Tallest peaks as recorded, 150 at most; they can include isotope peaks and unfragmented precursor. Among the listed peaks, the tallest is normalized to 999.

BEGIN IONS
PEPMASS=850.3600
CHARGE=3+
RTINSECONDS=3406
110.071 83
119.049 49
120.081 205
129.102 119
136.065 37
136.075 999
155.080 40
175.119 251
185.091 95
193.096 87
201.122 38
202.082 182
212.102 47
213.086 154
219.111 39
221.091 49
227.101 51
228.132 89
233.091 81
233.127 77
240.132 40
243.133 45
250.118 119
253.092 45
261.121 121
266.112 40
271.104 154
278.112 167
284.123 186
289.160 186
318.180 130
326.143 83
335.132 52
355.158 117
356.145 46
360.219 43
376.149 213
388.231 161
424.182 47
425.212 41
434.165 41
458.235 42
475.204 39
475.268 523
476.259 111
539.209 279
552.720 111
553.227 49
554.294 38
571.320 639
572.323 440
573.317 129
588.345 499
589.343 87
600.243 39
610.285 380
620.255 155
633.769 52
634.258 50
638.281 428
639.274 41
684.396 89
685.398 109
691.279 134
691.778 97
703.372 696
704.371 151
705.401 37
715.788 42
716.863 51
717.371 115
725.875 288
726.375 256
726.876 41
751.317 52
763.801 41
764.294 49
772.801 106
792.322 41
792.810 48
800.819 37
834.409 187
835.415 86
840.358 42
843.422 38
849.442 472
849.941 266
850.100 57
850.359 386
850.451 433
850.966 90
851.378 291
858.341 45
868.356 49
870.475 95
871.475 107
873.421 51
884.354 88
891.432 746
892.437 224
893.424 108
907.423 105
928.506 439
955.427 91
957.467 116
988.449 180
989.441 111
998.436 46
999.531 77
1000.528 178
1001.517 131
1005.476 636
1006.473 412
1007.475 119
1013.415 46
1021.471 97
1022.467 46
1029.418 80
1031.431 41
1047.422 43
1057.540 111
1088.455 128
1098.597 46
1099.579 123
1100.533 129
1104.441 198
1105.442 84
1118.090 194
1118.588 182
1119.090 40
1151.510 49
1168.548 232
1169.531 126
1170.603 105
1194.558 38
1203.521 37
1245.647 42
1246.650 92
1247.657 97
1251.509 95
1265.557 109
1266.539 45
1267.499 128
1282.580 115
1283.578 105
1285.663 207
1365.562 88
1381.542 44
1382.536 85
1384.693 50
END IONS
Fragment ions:
y1 175.119
y2 289.160
y3 388.231
y4 475.268
y5 588.345
y6 703.372
y7 834.409
y8 891.432
y9 1005.476
y10 1168.548
y11 1282.580
b2 213.086
b3 284.123
b4 355.158
b9 884.354
b10 1047.422
b11 1104.441
b11^2 552.720
b12 1267.499
b12^2 634.258
b13 1381.542
b13^2 691.279
b14^2 772.801
b16^2 858.341
y4-NH3 458.235
y5-NH3 571.320
y8-H2O 873.421
y9-NH3 988.449
y10-NH3 1151.510
y11-NH3 1265.557
y15-NH3^2 868.356
b3-H2O 266.112
b10-H2O 1029.418
b14-H2O^2 763.801
b14-NH3^2 764.294
a2 185.091
precursor^3 850.359
YG-CO internal 193.096
LS internal 201.122
YG internal 221.091
PAA internal 240.132
YN-CO internal 250.118
YN internal 278.112
GYN internal 335.132
Imm-H 110.071
Imm-Y 136.075
b11^2 M+1 553.227
y5-NH3 M+1 572.323
y5 M+1 589.343
b13^2 M+1 691.778
y6 M+1 704.371
y7 M+1 835.415
y8 M+1 892.437
y9 M+1 1006.473
y9 M+2 1007.475
b11 M+1 1105.442
y11 M+1 1283.578
Sequence: DPAAM[Oxidation]HTGSYGYNYNGMDLSVNR
Estimated confidence: confident, 99%
Modifications: oxidation on M5; Theoretical neutral mass: 2548.0747 Da; Precursor mass error: -6.5 ppm; Cleavages seen: 17 of 22; Observed mass: 2548.058 Da; Order taken from the database: D1-P2, M5-S9

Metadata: Sample from Homo sapiens. Proteins were subjected to digestion with trypsin. Peptides were fragmented with HCD.